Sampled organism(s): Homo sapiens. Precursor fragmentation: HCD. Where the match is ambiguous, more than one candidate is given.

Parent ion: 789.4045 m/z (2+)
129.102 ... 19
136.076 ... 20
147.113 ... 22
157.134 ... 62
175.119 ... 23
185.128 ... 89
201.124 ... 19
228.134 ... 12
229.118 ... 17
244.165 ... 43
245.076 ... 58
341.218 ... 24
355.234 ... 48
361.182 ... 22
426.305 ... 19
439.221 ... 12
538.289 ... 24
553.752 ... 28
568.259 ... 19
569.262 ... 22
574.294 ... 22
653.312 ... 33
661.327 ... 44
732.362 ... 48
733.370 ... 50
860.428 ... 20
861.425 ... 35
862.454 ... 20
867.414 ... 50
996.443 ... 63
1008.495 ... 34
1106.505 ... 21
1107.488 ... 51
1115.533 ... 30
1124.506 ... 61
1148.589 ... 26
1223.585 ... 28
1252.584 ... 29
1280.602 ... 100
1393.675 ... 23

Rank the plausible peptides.
ALLGVQEDVDEYVK
How sure: confident, 99%
Other contenders: -

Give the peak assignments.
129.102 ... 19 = y(1)-H2O
136.076 ... 20 = imm. Y
147.113 ... 22 = y(1)
157.134 ... 62 = a(2)
175.119 ... 23 = unassigned
185.128 ... 89 = b(2)
201.124 ... 19 = unassigned
228.134 ... 12 = int. VQ
229.118 ... 17 = unassigned
244.165 ... 43 = unassigned
245.076 ... 58 = int. ED
341.218 ... 24 = unassigned
355.234 ... 48 = b(4)
361.182 ... 22 = unassigned
426.305 ... 19 = unassigned
439.221 ... 12 = unassigned
538.289 ... 24 = y(4)
553.752 ... 28 = y(9)-H2O²⁺
568.259 ... 19 = unassigned
569.262 ... 22 = unassigned
574.294 ... 22 = unassigned
653.312 ... 33 = y(5)
661.327 ... 44 = unassigned
732.362 ... 48 = unassigned
733.370 ... 50 = unassigned
860.428 ... 20 = unassigned
861.425 ... 35 = unassigned
862.454 ... 20 = unassigned
867.414 ... 50 = y(7)
996.443 ... 63 = y(8)
1008.495 ... 34 = unassigned
1106.505 ... 21 = y(9)-H2O
1107.488 ... 51 = y(9)-NH3
1115.533 ... 30 = unassigned
1124.506 ... 61 = y(9)
1148.589 ... 26 = unassigned
1223.585 ... 28 = y(10)
1252.584 ... 29 = unassigned
1280.602 ... 100 = y(11)
1393.675 ... 23 = y(12)

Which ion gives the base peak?
m/z 1280.602 is due to y(11), that is, the last 11 residues (GVQEDVDEYVK), charge 1+.

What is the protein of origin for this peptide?
Reticulocalbin-2 (RCN2, Q14257), residues 43 to 56.